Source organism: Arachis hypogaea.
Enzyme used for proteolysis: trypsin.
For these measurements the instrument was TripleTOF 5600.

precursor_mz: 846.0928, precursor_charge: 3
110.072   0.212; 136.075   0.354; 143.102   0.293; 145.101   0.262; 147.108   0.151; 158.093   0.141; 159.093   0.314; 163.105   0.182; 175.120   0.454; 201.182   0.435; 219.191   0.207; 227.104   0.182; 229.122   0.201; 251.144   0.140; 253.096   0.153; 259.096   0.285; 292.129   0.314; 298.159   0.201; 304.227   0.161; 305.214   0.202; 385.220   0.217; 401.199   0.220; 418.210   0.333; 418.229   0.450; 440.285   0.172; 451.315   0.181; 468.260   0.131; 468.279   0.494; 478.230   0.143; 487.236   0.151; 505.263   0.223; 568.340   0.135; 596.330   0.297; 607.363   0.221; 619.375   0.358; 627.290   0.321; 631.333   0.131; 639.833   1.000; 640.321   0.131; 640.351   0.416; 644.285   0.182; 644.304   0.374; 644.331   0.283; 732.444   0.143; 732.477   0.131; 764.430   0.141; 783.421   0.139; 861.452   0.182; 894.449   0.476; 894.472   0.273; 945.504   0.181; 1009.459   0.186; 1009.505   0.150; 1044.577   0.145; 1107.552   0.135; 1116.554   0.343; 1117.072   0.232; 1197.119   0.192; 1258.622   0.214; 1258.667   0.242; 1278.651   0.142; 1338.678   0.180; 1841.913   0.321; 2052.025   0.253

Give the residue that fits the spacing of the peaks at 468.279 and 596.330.
The spacing of 128.051 matches glutamine (Q), whose residue mass is 128.059.

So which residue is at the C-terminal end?
Arginine, R.

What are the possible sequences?
#1 (+304.21)-YQVSYVVDLRDHLPEWGR (confidence 0.99)

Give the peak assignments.
110.072 = H immonium | 136.075 = Y immonium | 158.093 = y1-NH3 | 159.093 = W immonium | 175.120 = y1 | 227.104 = int PE | 229.122 = int DL | 253.096 = int DH | 305.214 = cleaved tag | 385.220 = int DLR | 401.199 = y3-NH3 | 418.210 = y3 | 440.285 = a1 | 468.279 = b1 | 478.230 = int QVSY | 505.263 = y8++ | 568.340 = a2 | 596.330 = b2 | 627.290 = y5-NH3 | 631.333 = y10-NH3++ | 639.833 = y10++ | 644.304 = y5 | 764.430 = b10++ | 894.449 = y7 | 945.504 = b5 | 1009.505 = y8 | 1044.577 = b6 | 1258.667 = b8 | 1278.651 = y10 | 1841.913 = y15 | 2052.025 = y17-NH3

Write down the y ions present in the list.
y1, y3, y5, y7, y8, y10 and y15.

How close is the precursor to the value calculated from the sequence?
Taking 846.1132 as the calculated m/z, the error equals -24.1 ppm.

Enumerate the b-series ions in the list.
b1, b2, b5, b6, b8 and b10.

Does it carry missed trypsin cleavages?
1: after R10.